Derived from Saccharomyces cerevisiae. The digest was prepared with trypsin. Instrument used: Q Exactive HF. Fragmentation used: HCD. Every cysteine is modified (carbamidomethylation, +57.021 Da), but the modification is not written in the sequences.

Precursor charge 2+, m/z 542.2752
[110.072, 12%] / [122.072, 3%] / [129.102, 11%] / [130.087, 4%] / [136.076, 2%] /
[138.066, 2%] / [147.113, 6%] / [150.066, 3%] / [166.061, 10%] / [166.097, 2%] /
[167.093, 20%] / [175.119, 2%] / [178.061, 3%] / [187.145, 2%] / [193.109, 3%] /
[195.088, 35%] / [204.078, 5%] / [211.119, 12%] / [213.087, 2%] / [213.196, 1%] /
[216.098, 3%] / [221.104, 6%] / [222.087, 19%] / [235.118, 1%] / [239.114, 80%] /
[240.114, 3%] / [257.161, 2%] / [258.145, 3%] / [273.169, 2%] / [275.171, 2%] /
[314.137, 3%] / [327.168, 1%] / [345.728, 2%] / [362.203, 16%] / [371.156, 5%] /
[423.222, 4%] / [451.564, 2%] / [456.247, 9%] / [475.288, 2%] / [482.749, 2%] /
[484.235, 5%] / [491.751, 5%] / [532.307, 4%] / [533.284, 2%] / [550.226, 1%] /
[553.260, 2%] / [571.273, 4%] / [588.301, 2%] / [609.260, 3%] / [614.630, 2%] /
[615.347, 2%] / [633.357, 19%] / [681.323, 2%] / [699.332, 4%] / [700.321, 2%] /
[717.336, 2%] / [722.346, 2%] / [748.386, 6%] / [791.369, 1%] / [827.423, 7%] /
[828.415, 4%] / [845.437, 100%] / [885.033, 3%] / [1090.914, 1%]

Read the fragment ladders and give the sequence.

Precursor m/z 542.2752 at 2+ works out to 1082.536 Da neutral mass.

y fragments, read from the C-terminus, starting with one water and one proton (19.018):
y1 147.113: +128.095 = K
y2 275.171: +128.058 = Q
y3 362.203: +87.032 = S
y4 475.288: +113.085 = L/I
y5 532.307: +57.019 = G
y6 633.357: +101.050 = T
y7 748.386: +115.029 = D
y8 845.437: +97.051 = P
Mass difference, last y ion to MH+: 238.11 = a gap consistent with H + T

For the b series, read from the N-terminus and start from a proton (1.007):
b2 239.114: +238.107 = a gap consistent with H + T
b? 609.260: +370.146 = an unresolved gap
b? 722.346: +113.086 = L/I
End of the b ladder to MH+ - H2O: 343.19 = an unresolved gap

That gives [gap 238.107]PDTGLSQK; these steps do not settle the rest. Mass does not tell L from I, so L stands for either.

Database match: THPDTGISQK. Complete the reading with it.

238.107 = TH (calculated 238.107)
Peptide mass: 1082.536 Da (calculated).

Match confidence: 99%
Marked peaks:
m/z 110.07: imm(H)
m/z 129.10: y1-H2O
m/z 130.09: y1-NH3
m/z 147.11: y1
m/z 211.12: a2
m/z 213.09: PD internal
m/z 216.10: SQ internal
m/z 221.10: b2-H2O
m/z 235.12: HP internal
m/z 239.11: b2
m/z 257.16: y2-H2O
m/z 258.15: y2-NH3
m/z 275.17: y2
m/z 314.14: PDT internal
m/z 362.20: y3
m/z 371.16: PDTG internal
m/z 423.22: y8²⁺
m/z 475.29: y4
m/z 482.75: y9-H2O²⁺
m/z 491.75: y9²⁺
m/z 532.31: y5
m/z 571.27: PDTGIS internal
m/z 609.26: b6
m/z 615.35: y6-H2O
m/z 633.36: y6
m/z 722.35: b7
m/z 748.39: y7
m/z 791.37: b8-H2O
m/z 827.42: y8-H2O
m/z 828.42: y8-NH3
m/z 845.44: y8